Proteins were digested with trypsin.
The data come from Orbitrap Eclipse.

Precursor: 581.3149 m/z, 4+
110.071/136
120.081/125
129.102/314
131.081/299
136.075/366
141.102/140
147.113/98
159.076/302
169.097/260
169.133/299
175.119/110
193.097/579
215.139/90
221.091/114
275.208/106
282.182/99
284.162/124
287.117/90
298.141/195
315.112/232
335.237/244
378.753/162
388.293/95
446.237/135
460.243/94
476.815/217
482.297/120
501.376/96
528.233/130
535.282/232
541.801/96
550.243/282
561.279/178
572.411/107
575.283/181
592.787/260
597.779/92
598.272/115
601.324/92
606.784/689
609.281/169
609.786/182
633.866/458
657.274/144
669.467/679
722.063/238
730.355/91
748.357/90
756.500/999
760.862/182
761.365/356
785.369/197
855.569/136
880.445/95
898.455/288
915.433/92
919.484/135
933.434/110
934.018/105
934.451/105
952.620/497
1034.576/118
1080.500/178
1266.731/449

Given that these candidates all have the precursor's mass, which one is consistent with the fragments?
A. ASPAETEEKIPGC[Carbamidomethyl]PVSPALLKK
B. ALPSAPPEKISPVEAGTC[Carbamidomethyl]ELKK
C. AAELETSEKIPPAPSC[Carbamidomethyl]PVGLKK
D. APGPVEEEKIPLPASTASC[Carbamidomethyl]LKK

Which one? A, ASPAETEEKIPGC[Carbamidomethyl]PVSPALLKK. Matched ions (b and y): 17 for A, 4 for B, 3 for C and 4 for D.

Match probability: 99%
Explained peaks: 147.11 y1 | 275.21 y2 | 388.29 y3 | 501.38 y4 | 572.41 y5 | 669.47 y6 | 335.24 y6^2 | 756.50 y7 | 378.75 y7^2 | 855.57 y8 | 952.62 y9 | 476.82 y9^2 | 1266.73 y12 | 633.87 y12^2 | 934.02 y17^2 | 722.06 y20^3 | 541.80 y20^4 | 159.08 b2 | 129.10 y1-H2O | 131.08 a2 | 282.18 int PAL | 284.16 int PVS | 298.14 int PAE | 315.11 int PGC[Carbamidomethyl] | 528.23 int PAETE | 657.27 int PAETEE